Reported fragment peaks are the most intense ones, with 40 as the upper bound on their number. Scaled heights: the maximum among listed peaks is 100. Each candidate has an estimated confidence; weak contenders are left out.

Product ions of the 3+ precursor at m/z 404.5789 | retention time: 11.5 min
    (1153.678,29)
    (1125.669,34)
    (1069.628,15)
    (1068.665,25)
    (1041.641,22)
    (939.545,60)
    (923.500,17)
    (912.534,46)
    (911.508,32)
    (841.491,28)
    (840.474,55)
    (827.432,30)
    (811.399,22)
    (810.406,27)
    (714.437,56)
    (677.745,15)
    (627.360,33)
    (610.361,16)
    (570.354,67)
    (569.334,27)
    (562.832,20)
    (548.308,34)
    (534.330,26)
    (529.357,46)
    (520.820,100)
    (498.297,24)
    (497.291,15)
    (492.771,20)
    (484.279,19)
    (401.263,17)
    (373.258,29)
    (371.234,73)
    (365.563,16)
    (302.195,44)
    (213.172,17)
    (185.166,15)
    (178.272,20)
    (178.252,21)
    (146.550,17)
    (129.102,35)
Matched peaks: c4 (373.258), y5-NH3 (498.297), c10(2+) (520.820), c5 (529.357), z10(2+) (534.330), z11(2+) (562.832), c11(2+) (570.354), z6 (627.360), c7 (714.437), z8 (840.474), z8+H (841.491), c9 (912.534), z9 (939.545), z11+H (1125.669)
Putative peptide: AGKVRGQTPKVA
Posterior probability: 99%
Formula: C52H94N18O15; Calculated mass: 1210.7146 Da; Error: +0.2 ppm; Order taken from the database: T8-P9

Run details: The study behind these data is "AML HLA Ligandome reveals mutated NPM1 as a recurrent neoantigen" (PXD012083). Biological source: Homo sapiens. Conditions of this sample: clinical group: acute myeloid leukemia; extract: HLA-bound peptides (immunoprecipitation). Take into account that no protease digestion was applied to these peptides. Fragmentation mode: EThcD.